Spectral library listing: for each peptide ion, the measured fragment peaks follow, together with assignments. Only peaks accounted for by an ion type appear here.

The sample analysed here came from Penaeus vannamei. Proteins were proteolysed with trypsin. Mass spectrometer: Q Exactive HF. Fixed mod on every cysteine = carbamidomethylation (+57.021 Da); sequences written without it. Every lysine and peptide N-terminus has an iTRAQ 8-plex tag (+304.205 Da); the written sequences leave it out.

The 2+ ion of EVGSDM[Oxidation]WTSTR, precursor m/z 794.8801
175.119 [232](y1) 259.139 [64](y2-NH3) 276.166 [391](y2) 363.198 [61](y3) 434.249 [609](b1)
533.317 [143](b2) 590.342 [66](b3) 733.361 [212](y6-CH4SO) 762.880 [999](p-CH4SO^2+) 792.396 [123](b5)
992.442 [163](y9-CH4SO) 1091.512 [193](y10-CH4SO)
Match confidence: 99%

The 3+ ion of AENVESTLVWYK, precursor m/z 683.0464
102.055 [177](immonium E) 136.075 [114](immonium Y) 159.091 [714](immonium W) 305.207 [222](cleaved tag) 376.242 [176](b1)
392.216 [141](y3-NH3^2+) 451.312 [957](y1) 505.287 [140](b2) 614.375 [999](y2) 619.328 [445](b3)
718.398 [432](b4) 800.455 [773](y3) 847.441 [264](b5) 899.522 [294](y4) 916.461 [147](b6-H2O)
934.474 [106](b6) 995.568 [90](y5-NH3) 1017.507 [492](b7-H2O) 1035.522 [253](b7) 1148.599 [203](b8)
1247.665 [159](b9)
Match confidence: 99%